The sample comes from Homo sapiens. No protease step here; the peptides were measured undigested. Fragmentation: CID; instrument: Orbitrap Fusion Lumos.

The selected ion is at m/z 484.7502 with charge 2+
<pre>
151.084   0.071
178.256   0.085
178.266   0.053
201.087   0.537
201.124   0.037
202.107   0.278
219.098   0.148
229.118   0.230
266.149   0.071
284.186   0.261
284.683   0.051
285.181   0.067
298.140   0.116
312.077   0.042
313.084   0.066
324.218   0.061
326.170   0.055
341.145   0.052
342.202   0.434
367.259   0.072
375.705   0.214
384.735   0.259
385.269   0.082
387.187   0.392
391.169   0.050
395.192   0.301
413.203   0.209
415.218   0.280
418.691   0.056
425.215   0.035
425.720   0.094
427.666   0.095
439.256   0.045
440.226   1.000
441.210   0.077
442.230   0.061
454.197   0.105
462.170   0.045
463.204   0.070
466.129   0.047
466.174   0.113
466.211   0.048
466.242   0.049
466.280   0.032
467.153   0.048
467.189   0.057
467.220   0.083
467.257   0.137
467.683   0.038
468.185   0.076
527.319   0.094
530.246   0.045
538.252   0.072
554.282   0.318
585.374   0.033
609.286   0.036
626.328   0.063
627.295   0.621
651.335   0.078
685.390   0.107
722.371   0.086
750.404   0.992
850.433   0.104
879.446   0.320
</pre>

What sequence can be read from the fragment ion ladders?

From precursor m/z 484.7502 and charge 2+, the neutral mass comes to 967.486 Da.

With water plus a proton (19.018) as the starting point, the y ladder from the C-terminus reads:
y2 219.098: +200.080 = a gap that may be A + E, or C + P (this step gives no order)
y4 415.218: +196.120 = a gap that may be P + V (this step gives no order)
y5 530.246: +115.028 = D
y6 627.295: +97.049 = P
Mass difference, last y ion to MH+: 341.20 = a gap, left open

b ions in order from the N-terminus, measured from a proton (1.007):
b2 229.118: +228.111 = a gap that may be D + L/I, or E + V, or M + P (this step gives no order)
b3 342.202: +113.084 = L/I
b4 439.256: +97.054 = P
b5 554.282: +115.026 = D
b6 651.335: +97.053 = P
b7 750.404: +99.069 = V
b8 879.446: +129.042 = E
From the end of the b ladder to the whole peptide (MH+, less water): 71.04 = A

That gives [gap 228.111]LPDPVEA; these steps do not settle the rest. I and L are not distinguished.

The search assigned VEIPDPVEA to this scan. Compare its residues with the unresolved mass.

228.111 = VE (calculated 228.111)
The whole peptide comes to 967.486 Da, against 967.486 measured.

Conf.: almost certain, 99%
What each peak is: y2 +EA 219.098 | y4 +PV 415.218 | y5 +D 530.246 | y6 +P 627.295 | b2 +VE 229.118 | b3 +I 342.202 | b4 +P 439.256 | b5 +D 554.282 | b6 +P 651.335 | b7 +V 750.404 | b8 +E 879.446 | y2-H2O 201.087 | y6-H2O 609.286 | y7-H2O 722.371 | a2 201.124 | internal-IPD 326.170 | internal-PDPVE 538.252